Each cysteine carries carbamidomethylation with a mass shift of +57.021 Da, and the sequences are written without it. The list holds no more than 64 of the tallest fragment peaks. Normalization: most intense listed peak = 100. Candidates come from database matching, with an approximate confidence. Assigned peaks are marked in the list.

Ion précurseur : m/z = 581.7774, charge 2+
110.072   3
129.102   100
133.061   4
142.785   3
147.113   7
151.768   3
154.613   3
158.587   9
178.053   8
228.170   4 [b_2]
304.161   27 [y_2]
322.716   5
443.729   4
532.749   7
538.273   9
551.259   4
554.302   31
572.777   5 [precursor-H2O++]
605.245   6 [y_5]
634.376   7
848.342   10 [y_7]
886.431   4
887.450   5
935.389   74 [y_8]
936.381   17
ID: VKSGWADDER (0.90)
PTMs: none; Elemental formula: C49H75N15O18; Mass error: -1.0 ppm; Explained intensity: 35%; Backbone bonds with an ion: 4 of 9; Source protein: GTPase Era (era, P58070); Protein positions: 281-290; Order taken from the database: V1-K2, G4-W5, A6-D8, E9-R10

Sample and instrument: In terms of species, the sample is from Escherichia coli. The study asks which proteins localize E. coli mRNAs to the cell poles. Polar transcripts tagged with MS2 binding sites, or an untagged binding-site control, were expressed in a minicell-producing strain. Proteins bound to MS2-GFP were pulled down from purified minicells with anti-GFP and identified by LC-MS/MS. Minicells purified and lysed; anti-GFP pull-down of MS2-GFP-bound mRNA-protein complexes; on-bead trypsin digestion, C18 stage tips; nano-UPLC (Easy-nLC1000) 240-min gradient on Q Exactive Plus, HCD; MaxQuant/Perseus analysis. Sample details: strain: chi1488 (minicell-producing); material: minicells (cell poles); extract: anti-GFP pull-down of MS2-GFP-bound RNA, on-bead tryptic digest. Digestion protease: trypsin. Instrument: Q Exactive Plus. Fragment m/z values are singly charged equivalents where a charge could be assigned, and as recorded otherwise.